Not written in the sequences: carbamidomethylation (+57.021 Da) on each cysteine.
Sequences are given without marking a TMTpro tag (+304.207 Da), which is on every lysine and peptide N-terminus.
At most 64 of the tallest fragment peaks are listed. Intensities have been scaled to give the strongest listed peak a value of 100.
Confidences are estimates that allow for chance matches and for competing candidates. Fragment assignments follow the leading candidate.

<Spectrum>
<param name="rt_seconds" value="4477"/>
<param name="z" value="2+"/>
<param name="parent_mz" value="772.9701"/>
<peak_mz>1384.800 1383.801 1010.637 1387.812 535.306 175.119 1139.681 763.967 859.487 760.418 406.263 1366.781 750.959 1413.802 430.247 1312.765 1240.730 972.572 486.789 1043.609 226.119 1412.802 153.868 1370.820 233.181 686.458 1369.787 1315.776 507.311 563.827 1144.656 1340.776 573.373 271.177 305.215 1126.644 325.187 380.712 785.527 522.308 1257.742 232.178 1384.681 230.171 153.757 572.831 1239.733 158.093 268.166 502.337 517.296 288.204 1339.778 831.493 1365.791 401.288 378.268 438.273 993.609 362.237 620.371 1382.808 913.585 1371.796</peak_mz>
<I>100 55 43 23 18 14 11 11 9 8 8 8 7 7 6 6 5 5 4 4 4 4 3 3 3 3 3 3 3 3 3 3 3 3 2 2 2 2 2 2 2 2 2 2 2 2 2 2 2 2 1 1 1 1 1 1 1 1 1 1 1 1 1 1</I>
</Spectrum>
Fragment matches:
| m/z | ion |
|---|---|
| 175.119 | y(1) |
| 288.204 | y(2) |
| 401.288 | y(3) |
| 502.337 | y(4) |
| 573.373 | y(5) |
| 686.458 | y(6) |
| 785.527 | y(7) |
| 913.585 | y(8) |
| 1010.637 | y(9) |
| 1139.681 | y(10) |
| 406.263 | b(1) |
| 535.306 | b(2) |
| 760.418 | b(4) |
| 859.487 | b(5) |
| 972.572 | b(6) |
| 1043.609 | b(7) |
| 1144.656 | b(8) |
| 1257.742 | b(9) |
| 1370.820 | b(10) |
| 158.093 | y(1)-NH3 |
| 271.177 | y(2)-NH3 |
| 993.609 | y(9)-NH3 |
| 517.296 | b(2)-H2O |
| 1126.644 | b(8)-H2O |
| 1239.733 | b(9)-H2O |
| 378.268 | a(1) |
| 507.311 | a(2) |
| 831.493 | a(5) |
| 763.967 | precursor-H2O++ |
| 325.187 | internal-PQV |
| 438.273 | internal-PQVL |
| 305.215 | tag ion |
Interpretation: TEPQVLATLLR (99%)
Modified residues: only the fixed ones
Theoretical neutral mass: 1543.9258 Da
Mass error: -0.1 ppm
Bonds covered: 10 of 10
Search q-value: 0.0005
Protein: Importin-4 (Ipo4, Q8VI75)
Observed mass: 1543.926 Da
Order taken from the database: none

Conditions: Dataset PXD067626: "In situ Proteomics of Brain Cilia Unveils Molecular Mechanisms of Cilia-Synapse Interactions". Sample origin: Mus musculus. Recorded for this sample: extract: streptavidin-enriched biotinylated proteins; fraction: fraction 8. Proteins were digested with trypsin. Precursors were fragmented using HCD.